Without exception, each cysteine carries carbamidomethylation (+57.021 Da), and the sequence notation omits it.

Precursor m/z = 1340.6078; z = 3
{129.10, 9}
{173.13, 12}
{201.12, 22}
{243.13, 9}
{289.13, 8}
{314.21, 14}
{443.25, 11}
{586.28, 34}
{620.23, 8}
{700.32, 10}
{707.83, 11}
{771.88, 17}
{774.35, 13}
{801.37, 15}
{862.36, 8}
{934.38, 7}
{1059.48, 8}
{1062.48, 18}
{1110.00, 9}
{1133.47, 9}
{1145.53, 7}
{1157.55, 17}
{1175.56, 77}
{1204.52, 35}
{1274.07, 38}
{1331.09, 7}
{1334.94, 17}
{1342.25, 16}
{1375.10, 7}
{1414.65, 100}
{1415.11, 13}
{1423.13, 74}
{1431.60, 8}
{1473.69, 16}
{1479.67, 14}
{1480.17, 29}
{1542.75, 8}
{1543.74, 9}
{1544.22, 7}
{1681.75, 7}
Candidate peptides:
1. SLLESEDCKLPSNPCATTNACEKPIGSCVTNPCGPR 99%
Modified residues: only the fixed ones | Theoretical neutral mass: 4018.7951 Da | Bond coverage: 18 of 35 | From protein: Keratin, type I cuticular Ha3-II (KRT33B, Q14525) | Residues: 358-393 | Taxon: Homo sapiens | Measured neutral mass: 4018.802 Da | Residues whose order the peaks leave open: S1-L2, S5-D7, P11-S12, P14-C15, T17-N19, A20-E22, P24-I25, G26-V29, P32-R36
Fragment annotation: 586.28: y5, 700.32: y6, 801.37: y7, 1204.52: y11, 1414.65: y13, 707.83: y13^2, 1542.75: y14, 771.88: y14^2, 1110.00: y20^2, 1145.53: y21^2, 1274.07: y23^2, 1331.09: y24^2, 1423.13: y26^2, 1479.67: y27^2, 201.12: b2, 314.21: b3, 443.25: b4, 774.35: b7, 934.38: b8, 1062.48: b9, 1175.56: b10, 1473.69: b13, 1059.48: b19^2, 1157.55: b10-18, 173.13: a2, 1334.94: prec-17^3, 243.13: LE internal, 289.13: CK internal, 1480.17: y27^2 isotope, 1543.74: y14 isotope

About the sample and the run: The sample derives from Homo sapiens. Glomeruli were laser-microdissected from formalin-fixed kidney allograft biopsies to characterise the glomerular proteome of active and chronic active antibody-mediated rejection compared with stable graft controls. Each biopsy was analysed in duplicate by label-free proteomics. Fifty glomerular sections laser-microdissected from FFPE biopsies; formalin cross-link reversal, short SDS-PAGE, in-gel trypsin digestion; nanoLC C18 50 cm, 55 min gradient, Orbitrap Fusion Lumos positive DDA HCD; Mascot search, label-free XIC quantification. Conditions of this sample: material: laser-microdissected glomeruli from FFPE kidney allograft biopsy. The digestion used trypsin. The peptides were measured on Orbitrap Fusion Lumos.